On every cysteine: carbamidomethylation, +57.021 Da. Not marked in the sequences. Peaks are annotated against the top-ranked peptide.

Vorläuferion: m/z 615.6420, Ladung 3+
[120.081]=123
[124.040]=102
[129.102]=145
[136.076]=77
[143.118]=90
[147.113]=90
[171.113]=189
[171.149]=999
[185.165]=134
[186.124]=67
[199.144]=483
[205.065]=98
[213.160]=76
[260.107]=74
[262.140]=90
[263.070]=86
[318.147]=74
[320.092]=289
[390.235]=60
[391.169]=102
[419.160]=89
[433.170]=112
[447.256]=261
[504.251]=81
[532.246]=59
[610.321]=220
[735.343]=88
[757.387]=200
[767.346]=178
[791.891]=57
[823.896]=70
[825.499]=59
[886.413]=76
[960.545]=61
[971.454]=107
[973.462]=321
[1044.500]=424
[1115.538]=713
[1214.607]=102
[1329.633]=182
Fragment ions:
120.08 F immonium
129.10 y1-18
136.08 Y immonium
143.12 IG-28 internal
147.11 y1
171.11 IG internal
171.15 a2
185.17 VI-28 internal
186.12 GK internal
199.14 b2
205.07 GM(+15.99) internal
213.16 VI internal
262.14 y2
263.07 M(+15.99)D internal
318.15 IGM(+15.99) internal
320.09 GM(+15.99)D internal
390.24 y3
419.16 GM(+15.99)DV internal
447.26 y4
610.32 y5
757.39 y6
767.35 y14(2+)
791.89 y15-64(2+)
823.90 y15(2+)
973.46 y8
1044.50 y9
1115.54 y10
1214.61 y11
1329.63 y12
Interpretation: VVIGM(+15.99)DVAASEFYGKDK
Confidence: 0.99
Competing matches: nothing close
Modifications: oxidation on M5 | Molecular formula: C82H129N19O27S | Intensity explained: 87% | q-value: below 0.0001 | Residues the ladder does not order: G4-M5, S10-E11

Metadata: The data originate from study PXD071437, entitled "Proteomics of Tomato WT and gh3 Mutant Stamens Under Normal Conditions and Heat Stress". The sample originates from Solanum lycopersicum. enzyme=trypsin. For these measurements the instrument was Q Exactive.